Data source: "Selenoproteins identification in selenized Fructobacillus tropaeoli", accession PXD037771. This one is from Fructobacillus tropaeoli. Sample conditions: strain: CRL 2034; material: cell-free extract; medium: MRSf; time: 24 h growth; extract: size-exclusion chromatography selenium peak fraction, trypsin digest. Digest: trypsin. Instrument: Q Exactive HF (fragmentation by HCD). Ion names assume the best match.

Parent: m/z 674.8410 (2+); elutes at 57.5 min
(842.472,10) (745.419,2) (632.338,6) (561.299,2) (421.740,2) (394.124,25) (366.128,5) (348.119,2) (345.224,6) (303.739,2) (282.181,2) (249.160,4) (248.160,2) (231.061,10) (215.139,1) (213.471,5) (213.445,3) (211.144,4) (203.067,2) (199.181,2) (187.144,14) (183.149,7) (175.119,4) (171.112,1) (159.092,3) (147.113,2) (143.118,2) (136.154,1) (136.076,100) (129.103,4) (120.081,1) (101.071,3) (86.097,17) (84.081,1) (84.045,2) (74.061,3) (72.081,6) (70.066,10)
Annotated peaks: 175.119 -> y1 +R, 345.224 -> y3 +AV, 561.299 -> y5 +TN[Deamidated], 632.338 -> y6 +A, 745.419 -> y7 +L, 842.472 -> y8 +P, 421.740 -> y8++, 231.061 -> b2 +DD, 394.124 -> b3 +Y, 203.067 -> a2, 366.128 -> a3, 143.118 -> internal-AV-CO, 171.112 -> internal-AV, 183.149 -> internal-IP-CO, 211.144 -> internal-IP, 282.181 -> internal-PLA, 70.066 -> immonium P, 72.081 -> immonium V, 74.061 -> immonium T, 86.097 -> immonium L/I, 136.076 -> immonium Y
Call: DDYIPLATN[Deamidated]AVR
Reliability: 0.98
Next best: none
PTMs: deamidation on N9
Theoretical neutral mass: 1347.6670 Da
Precursor error: +0.3 ppm
Intensity explained: 81%
Neutral mass: 1347.667 Da
Stretches of unproven order: T8-N9, A10-V11